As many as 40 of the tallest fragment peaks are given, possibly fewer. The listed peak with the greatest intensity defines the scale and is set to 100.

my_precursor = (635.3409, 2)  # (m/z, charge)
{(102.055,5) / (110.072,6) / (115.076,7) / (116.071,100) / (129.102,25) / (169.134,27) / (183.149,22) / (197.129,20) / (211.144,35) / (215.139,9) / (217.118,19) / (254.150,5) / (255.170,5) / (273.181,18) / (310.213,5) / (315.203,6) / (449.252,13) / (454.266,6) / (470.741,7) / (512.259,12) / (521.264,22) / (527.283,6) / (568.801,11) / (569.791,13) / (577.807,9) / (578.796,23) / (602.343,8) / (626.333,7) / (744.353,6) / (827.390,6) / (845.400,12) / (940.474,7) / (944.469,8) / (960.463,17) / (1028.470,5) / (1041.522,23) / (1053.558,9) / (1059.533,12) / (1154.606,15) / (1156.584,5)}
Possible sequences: {"IPVGSLKNEDTP": "very high"}
Calculated mass: 1268.6612 Da
Cleavages seen: 6 of 11
Protein: Secretogranin-2 (Scg2, Q03517)
Taxon: Mus musculus
Neutral mass: 1268.667 Da
Explained peaks:
ion	m/z
y_1+	116.071
b_2+	211.144
int. PV-CO	169.134
y_11++	578.796
y_10-H2O+	1041.522
y_10-H2O++	521.264
a_2+	183.149
int. PV	197.129
y_2+	217.118
y_9+	960.463
b_11+	1154.606
y_11-H2O++	569.791
y_10+	1059.533
b_11-H2O++	568.801
b_10+	1053.558
b_11++	577.807
p-H2O++	626.333
b_10++	527.283
b_5+	454.266
Imm-E	102.055
y_11+	1156.584
b_3+	310.213
int. PVG	254.150

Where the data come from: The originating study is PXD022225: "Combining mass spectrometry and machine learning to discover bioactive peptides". Species sampled: Mus musculus. Experimental condition: material: brain; strain: C57BL/KS; genotype: Lepr db/+; health: lean control; time: age 15 weeks. Take into account that no protease digestion was applied to these peptides. Precursor fragmentation: HCD.